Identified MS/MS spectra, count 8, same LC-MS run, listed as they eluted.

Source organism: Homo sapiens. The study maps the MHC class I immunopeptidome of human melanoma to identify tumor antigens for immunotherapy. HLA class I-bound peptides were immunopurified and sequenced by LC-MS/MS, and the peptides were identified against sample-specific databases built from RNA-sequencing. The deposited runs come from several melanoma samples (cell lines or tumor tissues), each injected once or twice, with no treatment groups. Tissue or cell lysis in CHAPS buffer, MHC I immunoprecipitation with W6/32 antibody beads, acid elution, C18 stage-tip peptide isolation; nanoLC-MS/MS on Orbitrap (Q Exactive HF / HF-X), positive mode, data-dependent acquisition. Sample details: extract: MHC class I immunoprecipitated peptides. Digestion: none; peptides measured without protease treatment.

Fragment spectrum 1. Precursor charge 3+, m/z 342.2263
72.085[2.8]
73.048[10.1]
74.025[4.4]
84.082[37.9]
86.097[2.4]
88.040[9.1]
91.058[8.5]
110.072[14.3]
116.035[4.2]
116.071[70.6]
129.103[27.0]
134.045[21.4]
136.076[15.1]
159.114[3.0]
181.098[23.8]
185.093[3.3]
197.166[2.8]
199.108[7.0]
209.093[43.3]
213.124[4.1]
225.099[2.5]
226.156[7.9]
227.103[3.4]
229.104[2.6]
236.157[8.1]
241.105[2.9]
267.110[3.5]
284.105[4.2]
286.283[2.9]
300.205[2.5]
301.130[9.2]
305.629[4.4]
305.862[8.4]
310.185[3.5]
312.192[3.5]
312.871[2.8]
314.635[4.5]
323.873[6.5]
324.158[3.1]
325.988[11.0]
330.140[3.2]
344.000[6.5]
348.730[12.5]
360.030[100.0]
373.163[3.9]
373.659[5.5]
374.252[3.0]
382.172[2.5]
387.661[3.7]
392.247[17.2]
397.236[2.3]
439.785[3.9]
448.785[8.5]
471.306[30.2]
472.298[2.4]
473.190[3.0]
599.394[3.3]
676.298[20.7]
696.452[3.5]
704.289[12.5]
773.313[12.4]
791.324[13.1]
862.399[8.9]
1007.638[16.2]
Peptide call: KLSPKPKRA (prob. 90%)
Mods: none
Share of listed intensity explained: 19%
Source protein: Myomesin-1 (MYOM1, P52179)
Fragment assignments: 374.252 -> y3, 471.306 -> y4, 236.157 -> y4^2+, 599.394 -> y5, 300.205 -> y5^2+, 696.452 -> y6, 348.730 -> y6^2+, 392.247 -> y7^2+, 448.785 -> y8^2+, 439.785 -> y8-H2O^2+, 312.192 -> b3-NH3, 84.082 -> immonium K-NH3, 86.097 -> immonium L/I

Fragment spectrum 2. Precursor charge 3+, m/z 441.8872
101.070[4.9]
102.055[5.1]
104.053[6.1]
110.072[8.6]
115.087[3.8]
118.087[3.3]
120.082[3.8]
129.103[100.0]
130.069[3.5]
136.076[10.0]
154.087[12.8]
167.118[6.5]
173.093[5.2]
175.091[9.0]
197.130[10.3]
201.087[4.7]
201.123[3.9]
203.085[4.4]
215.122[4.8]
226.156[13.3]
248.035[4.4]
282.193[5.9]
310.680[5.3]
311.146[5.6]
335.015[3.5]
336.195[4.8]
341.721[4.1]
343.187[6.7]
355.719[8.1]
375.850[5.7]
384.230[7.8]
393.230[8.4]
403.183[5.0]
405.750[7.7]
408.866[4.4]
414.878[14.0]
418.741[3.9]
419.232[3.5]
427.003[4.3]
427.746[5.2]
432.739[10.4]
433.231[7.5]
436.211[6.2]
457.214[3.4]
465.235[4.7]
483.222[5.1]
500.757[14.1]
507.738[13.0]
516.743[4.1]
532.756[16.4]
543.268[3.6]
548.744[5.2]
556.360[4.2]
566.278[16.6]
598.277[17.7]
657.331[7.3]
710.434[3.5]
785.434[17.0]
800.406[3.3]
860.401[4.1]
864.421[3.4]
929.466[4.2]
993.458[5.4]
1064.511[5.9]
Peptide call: KMAEEDRKAM[+15.9949]V (prob. 90%)
Mods: oxidation on M10
Share of listed intensity explained: 23%
Source protein: Pre-mRNA-splicing factor ATP-dependent RNA helicase DHX16 (DHX16, O60231)
Fragment assignments: 118.087 -> y1, 310.680 -> y5^2+, 864.421 -> y7, 993.458 -> y8, 1064.511 -> y9, 532.756 -> y9^2+, 598.277 -> y10^2+, 860.401 -> b7, 201.123 -> y2-CH4SO, 556.360 -> y5-CH4SO, 929.466 -> y8-CH4SO, 500.757 -> y9-CH4SO^2+, 566.278 -> y10-CH4SO^2+, 436.211 -> prec-NH3^3+, 102.055 -> immonium E, 104.053 -> immonium M

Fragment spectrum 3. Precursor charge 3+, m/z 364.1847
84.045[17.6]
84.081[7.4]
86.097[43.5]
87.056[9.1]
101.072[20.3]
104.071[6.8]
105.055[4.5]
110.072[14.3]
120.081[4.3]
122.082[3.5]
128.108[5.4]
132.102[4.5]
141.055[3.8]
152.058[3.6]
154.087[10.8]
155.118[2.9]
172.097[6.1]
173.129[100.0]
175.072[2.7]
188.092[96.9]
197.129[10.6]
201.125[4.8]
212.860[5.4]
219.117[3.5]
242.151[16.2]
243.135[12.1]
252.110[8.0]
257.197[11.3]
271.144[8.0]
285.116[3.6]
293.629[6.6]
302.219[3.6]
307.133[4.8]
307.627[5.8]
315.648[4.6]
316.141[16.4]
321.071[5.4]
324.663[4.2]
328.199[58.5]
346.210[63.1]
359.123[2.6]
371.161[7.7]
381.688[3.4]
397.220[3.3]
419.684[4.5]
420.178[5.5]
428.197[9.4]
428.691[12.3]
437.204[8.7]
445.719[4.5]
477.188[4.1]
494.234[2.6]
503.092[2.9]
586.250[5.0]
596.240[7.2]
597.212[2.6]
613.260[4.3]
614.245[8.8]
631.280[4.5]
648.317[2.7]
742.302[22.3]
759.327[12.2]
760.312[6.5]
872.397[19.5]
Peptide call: SLQNHNHQL (prob. 99%)
Mods: none
Share of listed intensity explained: 34%
Fragment assignments: 132.102 -> y1, 397.220 -> y3, 648.317 -> y5, 324.663 -> y5^2+, 381.688 -> y6^2+, 445.719 -> y7^2+, 201.125 -> b2, 242.151 -> y2-H2O, 243.135 -> y2-NH3, 494.234 -> y4-NH3, 437.204 -> y7-NH3^2+, 173.129 -> a2, 84.045 -> immonium Q-NH3, 86.097 -> immonium L/I, 87.056 -> immonium N, 101.072 -> immonium Q, 110.072 -> immonium H

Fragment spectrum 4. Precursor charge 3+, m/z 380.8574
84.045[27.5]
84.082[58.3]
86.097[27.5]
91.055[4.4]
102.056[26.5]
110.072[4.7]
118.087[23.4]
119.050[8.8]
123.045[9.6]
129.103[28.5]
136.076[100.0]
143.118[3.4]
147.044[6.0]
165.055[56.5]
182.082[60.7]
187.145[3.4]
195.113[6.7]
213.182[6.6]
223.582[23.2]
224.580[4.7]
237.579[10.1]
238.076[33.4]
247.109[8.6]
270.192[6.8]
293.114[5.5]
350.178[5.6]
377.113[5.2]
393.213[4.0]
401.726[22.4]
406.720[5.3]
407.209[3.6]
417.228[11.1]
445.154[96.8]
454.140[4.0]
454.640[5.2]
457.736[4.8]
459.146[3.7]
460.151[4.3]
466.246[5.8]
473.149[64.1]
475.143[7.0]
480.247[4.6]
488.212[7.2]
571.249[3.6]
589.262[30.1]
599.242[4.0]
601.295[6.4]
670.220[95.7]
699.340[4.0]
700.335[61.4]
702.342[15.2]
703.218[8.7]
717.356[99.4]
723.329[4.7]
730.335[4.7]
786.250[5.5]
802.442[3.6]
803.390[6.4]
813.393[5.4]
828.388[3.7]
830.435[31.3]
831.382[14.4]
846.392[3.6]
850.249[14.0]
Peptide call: KTERSDLEY (prob. 90%)
Mods: none
Share of listed intensity explained: 43%
Source protein: Citron Rho-interacting kinase (CIT, O14578)
Fragment assignments: 182.082 -> y1, 717.356 -> b6, 830.435 -> b7, 480.247 -> b8^2+, 293.114 -> y2-H2O, 699.340 -> b6-H2O, 700.335 -> b6-NH3, 350.178 -> b6-H2O^2+, 406.720 -> b7-H2O^2+, 407.209 -> b7-NH3^2+, 802.442 -> a7, 488.212 -> int. ERSD, 84.045 -> immonium E-H2O, 84.082 -> immonium K-NH3, 86.097 -> immonium L/I, 102.056 -> immonium E, 136.076 -> immonium Y

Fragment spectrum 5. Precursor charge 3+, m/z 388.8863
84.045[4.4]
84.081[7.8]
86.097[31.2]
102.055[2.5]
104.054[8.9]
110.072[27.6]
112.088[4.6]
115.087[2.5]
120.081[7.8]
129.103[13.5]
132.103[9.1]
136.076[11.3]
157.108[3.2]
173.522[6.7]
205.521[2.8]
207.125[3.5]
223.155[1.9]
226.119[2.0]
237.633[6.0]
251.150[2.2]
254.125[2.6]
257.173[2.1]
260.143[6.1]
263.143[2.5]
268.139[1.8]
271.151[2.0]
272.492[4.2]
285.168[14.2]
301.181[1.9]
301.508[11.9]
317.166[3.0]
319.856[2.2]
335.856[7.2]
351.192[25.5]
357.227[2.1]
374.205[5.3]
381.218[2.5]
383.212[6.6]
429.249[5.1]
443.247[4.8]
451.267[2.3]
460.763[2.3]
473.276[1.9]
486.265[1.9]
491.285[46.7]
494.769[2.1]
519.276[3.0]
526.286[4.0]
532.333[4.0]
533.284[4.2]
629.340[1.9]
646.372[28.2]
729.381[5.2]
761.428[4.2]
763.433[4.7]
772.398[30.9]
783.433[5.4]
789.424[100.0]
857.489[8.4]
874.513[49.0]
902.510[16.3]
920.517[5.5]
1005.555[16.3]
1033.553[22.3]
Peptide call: RQPHNRIML (prob. 99%)
Mods: none
Share of listed intensity explained: 71%
Source protein: Transcription initiation factor TFIID subunit 4 (TAF4, O00268)
Fragment assignments: 132.103 -> y1, 263.143 -> y2, 532.333 -> y4, 646.372 -> y5, 783.433 -> y6, 285.168 -> b2, 519.276 -> b4, 260.143 -> b4^2+, 317.166 -> b5^2+, 789.424 -> b6, 902.510 -> b7, 1033.553 -> b8, 629.340 -> y5-NH3, 268.139 -> b2-NH3, 772.398 -> b6-NH3, 443.247 -> b7-NH3^2+, 257.173 -> a2, 491.285 -> a4, 761.428 -> a6, 874.513 -> a7, 1005.555 -> a8, 383.212 -> prec-NH3^3+, 226.119 -> int. QP, 271.151 -> int. NR, 84.045 -> immonium Q-NH3, 86.097 -> immonium L/I, 104.054 -> immonium M, 110.072 -> immonium H, 112.088 -> immonium R-NH3

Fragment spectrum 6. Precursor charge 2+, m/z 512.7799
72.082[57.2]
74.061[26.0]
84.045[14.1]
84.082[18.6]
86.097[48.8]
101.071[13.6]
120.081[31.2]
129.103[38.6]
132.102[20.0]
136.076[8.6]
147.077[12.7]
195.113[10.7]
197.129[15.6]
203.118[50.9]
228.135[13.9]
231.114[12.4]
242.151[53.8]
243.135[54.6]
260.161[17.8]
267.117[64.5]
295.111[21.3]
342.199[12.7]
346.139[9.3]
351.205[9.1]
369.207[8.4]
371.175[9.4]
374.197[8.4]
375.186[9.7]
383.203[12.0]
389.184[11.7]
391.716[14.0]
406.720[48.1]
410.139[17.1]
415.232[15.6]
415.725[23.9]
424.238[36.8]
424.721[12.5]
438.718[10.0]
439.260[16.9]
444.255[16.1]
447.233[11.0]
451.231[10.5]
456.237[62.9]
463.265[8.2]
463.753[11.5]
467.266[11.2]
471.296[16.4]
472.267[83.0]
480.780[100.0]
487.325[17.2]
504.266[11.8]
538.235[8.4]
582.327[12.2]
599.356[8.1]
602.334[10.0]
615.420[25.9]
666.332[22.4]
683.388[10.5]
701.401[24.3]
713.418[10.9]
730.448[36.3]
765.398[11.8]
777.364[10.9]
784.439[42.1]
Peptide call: M[+15.9949]FDKKVQL (prob. 99%)
Mods: oxidation on M1
Share of listed intensity explained: 55%
Source protein: Synemin (SYNM, O15061)
Fragment assignments: 132.102 -> y1, 260.161 -> y2, 487.325 -> y4, 615.420 -> y5, 730.448 -> y6, 439.260 -> y7^2+, 295.111 -> b2, 410.139 -> b3, 538.235 -> b4, 666.332 -> b5, 765.398 -> b6, 383.203 -> b6^2+, 447.233 -> b7^2+, 242.151 -> y2-H2O, 243.135 -> y2-NH3, 342.199 -> y3-NH3, 713.418 -> y6-NH3, 231.114 -> b2-CH4SO, 346.139 -> b3-CH4SO, 602.334 -> b5-CH4SO, 701.401 -> b6-CH4SO, 374.197 -> b6-H2O^2+, 438.718 -> b7-NH3^2+, 267.117 -> a2, 480.780 -> prec-CH4SO^2+, 504.266 -> prec-NH3^2+, 471.296 -> int. DKKV, 72.082 -> immonium V, 84.045 -> immonium Q-NH3, 84.082 -> immonium K-NH3, 86.097 -> immonium L/I, 101.071 -> immonium Q, 120.081 -> immonium F

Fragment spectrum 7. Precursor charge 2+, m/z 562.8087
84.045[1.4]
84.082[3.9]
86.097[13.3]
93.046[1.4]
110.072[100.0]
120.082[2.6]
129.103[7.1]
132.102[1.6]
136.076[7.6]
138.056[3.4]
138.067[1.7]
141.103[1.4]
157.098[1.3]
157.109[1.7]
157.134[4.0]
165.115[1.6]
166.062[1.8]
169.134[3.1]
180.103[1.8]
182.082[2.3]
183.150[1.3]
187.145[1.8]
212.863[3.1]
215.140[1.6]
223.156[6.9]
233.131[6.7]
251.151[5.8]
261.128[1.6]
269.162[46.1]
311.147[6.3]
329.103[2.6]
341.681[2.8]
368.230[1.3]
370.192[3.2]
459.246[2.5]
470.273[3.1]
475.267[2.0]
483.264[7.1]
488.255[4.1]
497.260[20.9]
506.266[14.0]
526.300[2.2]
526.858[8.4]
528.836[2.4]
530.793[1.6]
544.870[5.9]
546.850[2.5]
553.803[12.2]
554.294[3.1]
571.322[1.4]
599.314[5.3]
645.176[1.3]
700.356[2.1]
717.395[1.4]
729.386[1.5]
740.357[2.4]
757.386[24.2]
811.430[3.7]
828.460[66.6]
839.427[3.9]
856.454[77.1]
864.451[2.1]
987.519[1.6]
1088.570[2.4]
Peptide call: RLAEETGVHI (prob. 99%)
Mods: none
Share of listed intensity explained: 76%
Source protein: N-acetyltaurine hydrolase (PTER, Q96BW5)
Fragment assignments: 132.102 -> y1, 269.162 -> y2, 368.230 -> y3, 526.300 -> y5, 470.273 -> b4, 599.314 -> b5, 757.386 -> b7, 856.454 -> b8, 497.260 -> b9^2+, 251.151 -> y2-H2O, 341.681 -> b6-H2O^2+, 740.357 -> b7-NH3, 370.192 -> b7-H2O^2+, 839.427 -> b8-NH3, 488.255 -> b9-H2O^2+, 571.322 -> a5, 729.386 -> a7, 828.460 -> a8, 553.803 -> prec-H2O^2+, 554.294 -> prec-NH3^2+, 129.103 -> int. GV-CO, 157.098 -> int. GV, 84.045 -> immonium E-H2O, 86.097 -> immonium L/I, 110.072 -> immonium H

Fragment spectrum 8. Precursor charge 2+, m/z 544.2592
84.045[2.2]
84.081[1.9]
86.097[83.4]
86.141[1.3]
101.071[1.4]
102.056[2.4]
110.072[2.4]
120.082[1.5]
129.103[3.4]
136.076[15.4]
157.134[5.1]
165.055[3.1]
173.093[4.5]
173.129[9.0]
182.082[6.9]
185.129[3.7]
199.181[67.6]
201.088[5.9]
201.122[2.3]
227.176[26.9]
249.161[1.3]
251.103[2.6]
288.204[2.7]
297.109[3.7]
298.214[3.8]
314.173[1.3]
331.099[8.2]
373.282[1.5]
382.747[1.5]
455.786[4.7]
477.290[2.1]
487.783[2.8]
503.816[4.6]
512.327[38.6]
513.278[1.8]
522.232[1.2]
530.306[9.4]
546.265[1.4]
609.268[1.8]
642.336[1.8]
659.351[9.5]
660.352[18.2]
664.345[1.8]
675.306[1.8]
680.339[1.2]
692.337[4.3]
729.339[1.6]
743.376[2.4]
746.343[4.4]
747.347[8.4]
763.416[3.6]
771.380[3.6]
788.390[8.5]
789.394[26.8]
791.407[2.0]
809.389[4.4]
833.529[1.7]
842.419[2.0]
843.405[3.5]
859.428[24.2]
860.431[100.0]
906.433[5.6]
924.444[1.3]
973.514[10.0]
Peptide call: YSDRVAVDY (prob. 90%)
Mods: none
Share of listed intensity explained: 8%
Source protein: Reversion-inducing cysteine-rich protein with Kazal motifs (RECK, O95980)
Fragment assignments: 182.082 -> y1, 297.109 -> y2, 924.444 -> y8, 251.103 -> b2, 522.232 -> b4, 692.337 -> b6, 791.407 -> b7, 906.433 -> b8, 675.306 -> b6-NH3, 664.345 -> a6, 763.416 -> a7, 136.076 -> immonium Y